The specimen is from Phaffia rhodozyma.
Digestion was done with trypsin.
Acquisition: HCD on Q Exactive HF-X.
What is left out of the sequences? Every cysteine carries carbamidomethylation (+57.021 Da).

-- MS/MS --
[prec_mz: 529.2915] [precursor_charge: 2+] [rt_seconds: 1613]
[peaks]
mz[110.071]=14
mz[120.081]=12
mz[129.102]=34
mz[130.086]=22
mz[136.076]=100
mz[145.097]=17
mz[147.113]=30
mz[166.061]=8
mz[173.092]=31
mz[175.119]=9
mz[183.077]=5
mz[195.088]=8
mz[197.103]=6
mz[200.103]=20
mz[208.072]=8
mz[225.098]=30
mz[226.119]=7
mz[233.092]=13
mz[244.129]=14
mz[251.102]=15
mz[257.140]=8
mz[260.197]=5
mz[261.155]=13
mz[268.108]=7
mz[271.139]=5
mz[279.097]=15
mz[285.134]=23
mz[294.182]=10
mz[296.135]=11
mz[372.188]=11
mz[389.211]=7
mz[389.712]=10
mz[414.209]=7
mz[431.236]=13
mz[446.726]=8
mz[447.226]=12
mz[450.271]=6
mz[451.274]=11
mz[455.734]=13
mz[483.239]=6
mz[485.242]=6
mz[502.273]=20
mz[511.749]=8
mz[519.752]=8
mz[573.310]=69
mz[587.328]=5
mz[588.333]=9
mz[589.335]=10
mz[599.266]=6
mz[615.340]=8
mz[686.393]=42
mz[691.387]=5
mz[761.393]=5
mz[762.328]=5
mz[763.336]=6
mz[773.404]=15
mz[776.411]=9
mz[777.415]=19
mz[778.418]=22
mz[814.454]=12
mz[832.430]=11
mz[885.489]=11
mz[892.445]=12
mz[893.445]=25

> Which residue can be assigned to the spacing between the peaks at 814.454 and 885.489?
The residue matching the gap of 71.035 is alanine (A), residue mass 71.037.

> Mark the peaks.
m/z 175.119: y1
m/z 431.236: y4
m/z 502.273: y5
m/z 573.310: y6
m/z 686.393: y7
m/z 814.454: y8
m/z 885.489: y9
m/z 173.092: b2
m/z 244.129: b3
m/z 372.188: b4
m/z 414.209: y4-17
m/z 485.242: y5-17
m/z 226.119: b3-18
m/z 145.097: a2
m/z 271.139: int AAQ

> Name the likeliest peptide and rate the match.
TAAQIAAAANR (99%)

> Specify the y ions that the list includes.
y1, y4, y5, y6, y7, y8 and y9.

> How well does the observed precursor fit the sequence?
The mass error is +0.8 ppm, as the calculated m/z is 529.2911.

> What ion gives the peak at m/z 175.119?
m/z 175.119 is due to y1, that is, the last residue (R), charge 1+.